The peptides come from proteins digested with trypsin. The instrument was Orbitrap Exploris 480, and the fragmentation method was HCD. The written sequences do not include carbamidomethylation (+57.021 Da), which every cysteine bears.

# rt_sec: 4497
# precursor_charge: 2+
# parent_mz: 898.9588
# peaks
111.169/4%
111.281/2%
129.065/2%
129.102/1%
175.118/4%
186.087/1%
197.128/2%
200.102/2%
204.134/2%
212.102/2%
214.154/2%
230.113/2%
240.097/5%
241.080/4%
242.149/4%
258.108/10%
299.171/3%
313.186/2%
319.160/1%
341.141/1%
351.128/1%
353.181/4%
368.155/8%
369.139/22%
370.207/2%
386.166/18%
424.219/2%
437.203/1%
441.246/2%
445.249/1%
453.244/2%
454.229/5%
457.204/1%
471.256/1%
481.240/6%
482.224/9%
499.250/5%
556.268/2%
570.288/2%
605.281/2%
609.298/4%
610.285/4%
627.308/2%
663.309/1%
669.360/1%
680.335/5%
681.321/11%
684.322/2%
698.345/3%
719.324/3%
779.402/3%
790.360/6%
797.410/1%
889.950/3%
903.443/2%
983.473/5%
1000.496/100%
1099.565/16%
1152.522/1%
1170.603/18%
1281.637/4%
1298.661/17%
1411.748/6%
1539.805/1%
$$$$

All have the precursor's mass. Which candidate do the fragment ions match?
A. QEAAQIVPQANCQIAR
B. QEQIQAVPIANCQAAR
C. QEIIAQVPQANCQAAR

The answer is B. Count of matched b and y ions: 3 for A, 18 for B and 7 for C.

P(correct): 99%
Peak labels: y(1) 175.118, y(4) 445.249, y(5) 605.281, y(6) 719.324, y(7) 790.360, y(8) 903.443, y(9) 1000.496, y(10) 1099.565, y(11) 1170.603, y(12) 1298.661, y(13) 1411.748, y(14) 1539.805, b(2) 258.108, b(3) 386.166, b(4) 499.250, b(5) 627.308, b(6) 698.345, b(7) 797.410, y(9)-NH3 983.473, y(12)-NH3 1281.637, b(2)-H2O 240.097, b(2)-NH3 241.080, b(3)-H2O 368.155, b(3)-NH3 369.139, b(4)-H2O 481.240, b(4)-NH3 482.224, b(5)-H2O 609.298, b(5)-NH3 610.285, b(6)-H2O 680.335, b(6)-NH3 681.321, b(7)-H2O 779.402, a(2) 230.113, a(4) 471.256, precursor-H2O++ 889.950, AN internal 186.087, VP internal 197.128, QA internal 200.102, QI-CO internal 214.154, QI internal 242.149, QAV internal 299.171, IQA internal 313.186, QIQ internal 370.207, QIQA internal 441.246